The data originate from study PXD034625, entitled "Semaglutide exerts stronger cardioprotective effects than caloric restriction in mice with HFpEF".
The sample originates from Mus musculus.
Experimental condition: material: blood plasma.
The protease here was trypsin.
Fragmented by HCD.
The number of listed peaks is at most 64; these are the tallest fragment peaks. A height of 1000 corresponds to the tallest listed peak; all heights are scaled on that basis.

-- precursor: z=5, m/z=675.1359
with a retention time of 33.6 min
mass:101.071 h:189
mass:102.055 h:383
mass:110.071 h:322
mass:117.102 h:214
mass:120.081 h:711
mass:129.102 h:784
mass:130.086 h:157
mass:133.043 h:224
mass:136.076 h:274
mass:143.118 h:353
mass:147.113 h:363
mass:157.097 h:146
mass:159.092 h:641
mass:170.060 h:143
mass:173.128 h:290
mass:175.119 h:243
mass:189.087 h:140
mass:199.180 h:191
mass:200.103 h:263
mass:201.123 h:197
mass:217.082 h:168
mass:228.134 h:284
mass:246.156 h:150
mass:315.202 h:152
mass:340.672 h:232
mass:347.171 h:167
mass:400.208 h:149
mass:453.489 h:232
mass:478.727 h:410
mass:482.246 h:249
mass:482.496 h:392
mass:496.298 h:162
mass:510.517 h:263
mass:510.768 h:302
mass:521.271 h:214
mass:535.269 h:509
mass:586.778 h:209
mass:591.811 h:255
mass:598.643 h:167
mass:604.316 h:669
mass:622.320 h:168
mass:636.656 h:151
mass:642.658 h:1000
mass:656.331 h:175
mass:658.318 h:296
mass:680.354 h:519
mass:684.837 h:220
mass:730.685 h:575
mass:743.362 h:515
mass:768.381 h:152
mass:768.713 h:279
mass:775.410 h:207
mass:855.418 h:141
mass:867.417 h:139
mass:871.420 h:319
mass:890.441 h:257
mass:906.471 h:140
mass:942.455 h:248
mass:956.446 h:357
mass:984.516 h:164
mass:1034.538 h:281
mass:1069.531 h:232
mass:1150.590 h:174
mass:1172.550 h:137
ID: GLKHEDFELLC(triox)LDGTRKPVTEAQSC(cam)HLAR
ID confidence: 80%
Other possibilities: none in contention
Observed mass: 3370.643 Da
Identified fragments:
ion	m/z
y1	175.119
y2	246.156
y4	496.298
y5	656.331
y6	743.362
y7	871.420
y8	942.455
y10	1172.550
y10++	586.778
y12++	684.837
y16+++	604.316
y17+++	642.658
y18+++	680.354
y19+++	730.685
y20+++	768.381
b6++	340.672
b8	956.446
b8++	478.727
b9	1069.531
b9++	535.269
b10++	591.811
a2	143.118
int VT-CO	173.128
int AQ	200.103
int VT	201.123
Q immonium	101.071
E immonium	102.055
H immonium	110.071
F immonium	120.081
C(cam) immonium	133.043
y20+++ isotope	768.713